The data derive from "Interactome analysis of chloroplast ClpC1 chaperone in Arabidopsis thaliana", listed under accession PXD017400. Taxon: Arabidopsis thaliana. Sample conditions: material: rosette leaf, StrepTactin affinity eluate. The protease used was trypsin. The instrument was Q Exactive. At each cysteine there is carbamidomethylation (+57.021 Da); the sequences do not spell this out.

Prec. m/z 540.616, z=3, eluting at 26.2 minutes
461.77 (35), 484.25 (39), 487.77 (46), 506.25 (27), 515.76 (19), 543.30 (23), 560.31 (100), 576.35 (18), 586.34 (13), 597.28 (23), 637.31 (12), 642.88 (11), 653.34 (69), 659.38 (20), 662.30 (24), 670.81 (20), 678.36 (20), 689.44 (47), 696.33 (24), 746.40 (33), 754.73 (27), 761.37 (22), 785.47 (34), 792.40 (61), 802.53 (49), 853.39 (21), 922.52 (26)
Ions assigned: 461.77 y8++ | 543.30 y9++ | 653.34 y11++ | 746.40 y13++ | 785.47 y7+ | 922.52 y8+
ID: GASVGYYHGNLNVLR (strong, 90%)
PTMs: none
Formula: C72H110N22O21
Calculated monoisotopic mass: 1618.8216 Da
Precursor neutral mass: 1618.826 Da
Order taken from the database: G1-A2, S3-V4, G5-Y6, G9-R15